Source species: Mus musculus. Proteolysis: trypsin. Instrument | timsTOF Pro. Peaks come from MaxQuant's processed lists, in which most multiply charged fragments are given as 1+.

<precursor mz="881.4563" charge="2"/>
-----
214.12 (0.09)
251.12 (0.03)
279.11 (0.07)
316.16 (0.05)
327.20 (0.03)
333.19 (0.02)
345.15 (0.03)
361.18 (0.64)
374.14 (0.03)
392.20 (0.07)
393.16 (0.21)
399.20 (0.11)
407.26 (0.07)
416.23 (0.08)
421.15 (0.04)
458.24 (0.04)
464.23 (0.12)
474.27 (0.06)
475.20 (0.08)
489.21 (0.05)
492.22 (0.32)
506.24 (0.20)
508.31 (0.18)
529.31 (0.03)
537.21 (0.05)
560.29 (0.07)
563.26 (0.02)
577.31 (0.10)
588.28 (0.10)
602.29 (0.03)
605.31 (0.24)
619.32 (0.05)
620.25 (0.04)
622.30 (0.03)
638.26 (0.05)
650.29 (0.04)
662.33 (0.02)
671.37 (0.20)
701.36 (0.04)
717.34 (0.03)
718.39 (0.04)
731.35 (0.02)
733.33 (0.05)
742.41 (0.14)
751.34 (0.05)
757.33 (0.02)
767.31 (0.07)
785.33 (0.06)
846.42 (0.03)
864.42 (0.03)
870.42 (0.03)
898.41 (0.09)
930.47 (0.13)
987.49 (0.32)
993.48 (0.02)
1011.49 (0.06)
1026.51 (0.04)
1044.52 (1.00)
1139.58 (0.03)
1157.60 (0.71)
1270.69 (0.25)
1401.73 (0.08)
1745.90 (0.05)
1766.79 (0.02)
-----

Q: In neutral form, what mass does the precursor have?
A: 1760.898 Da, from (m/z − 1.00728) × 2.

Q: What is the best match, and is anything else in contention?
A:
1. VNFMIIGGGMAYTFLK, probability 99%

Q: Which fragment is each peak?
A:
ion	m/z
b2	214.12
FM-CO internal	251.12
FM internal	279.11
a3	333.19
b3	361.18
FMI internal	392.20
NFM internal	393.16
y3	407.26
a4	464.23
b4-NH3	475.20
b4	492.22
NFMI internal	506.24
y4	508.31
a5	577.31
b5-NH3	588.28
b5	605.31
y5	671.37
y13++	701.36
b6	718.39
y6	742.41
y8	930.47
y9	987.49
y10-H2O	1026.51
y10	1044.52
y11-H2O	1139.58
y11	1157.60
y12	1270.69
y13	1401.73